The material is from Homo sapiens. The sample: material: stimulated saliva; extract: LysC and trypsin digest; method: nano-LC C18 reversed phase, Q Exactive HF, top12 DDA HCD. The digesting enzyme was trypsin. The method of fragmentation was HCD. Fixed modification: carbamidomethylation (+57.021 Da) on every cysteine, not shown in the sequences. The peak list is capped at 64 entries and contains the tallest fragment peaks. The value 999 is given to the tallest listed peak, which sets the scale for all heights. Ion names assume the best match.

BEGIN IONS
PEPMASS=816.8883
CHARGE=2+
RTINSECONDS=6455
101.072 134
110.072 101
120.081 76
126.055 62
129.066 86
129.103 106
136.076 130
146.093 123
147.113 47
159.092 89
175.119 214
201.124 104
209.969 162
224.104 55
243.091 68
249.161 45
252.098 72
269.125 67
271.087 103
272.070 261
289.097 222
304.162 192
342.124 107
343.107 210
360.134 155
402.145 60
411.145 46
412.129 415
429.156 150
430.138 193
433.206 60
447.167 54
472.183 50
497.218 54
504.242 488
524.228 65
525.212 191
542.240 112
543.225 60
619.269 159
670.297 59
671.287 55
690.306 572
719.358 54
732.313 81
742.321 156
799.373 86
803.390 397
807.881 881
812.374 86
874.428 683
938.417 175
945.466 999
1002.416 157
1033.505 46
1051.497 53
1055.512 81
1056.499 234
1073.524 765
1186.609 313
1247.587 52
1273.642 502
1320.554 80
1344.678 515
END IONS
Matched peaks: 175.119 (y1); 304.162 (y2); 433.206 (y3); 504.242 (y4); 619.269 (y5); 690.306 (y6); 803.390 (y7); 874.428 (y8); 945.466 (y9); 1073.524 (y10); 1186.609 (y11); 1273.642 (y12); 1344.678 (y13); 289.097 (b2); 360.134 (b3); 447.167 (b4); 1055.512 (y10-18); 1056.499 (y10-17); 271.087 (b2-18); 272.070 (b2-17); 342.124 (b3-18); 343.107 (b3-17); 429.156 (b4-18); 430.138 (b4-17); 542.240 (b5-18); 543.225 (b5-17); 670.297 (b6-18); 671.287 (b6-17); 742.321 (b7-17); 812.374 (b8-18); 101.072 (a1); 807.881 (prec-18^2+); 201.124 (int. SL)
Candidate: QCASLQAAIADAEQ[+0.9840]R
Probability correct: 99%
Modified residues: deamidation on Q14; Molecular formula: C65H109N21O26S; Bond coverage: 13 of 14; Neutral mass: 1631.762 Da; Residues whose order the peaks leave open: Q1-C2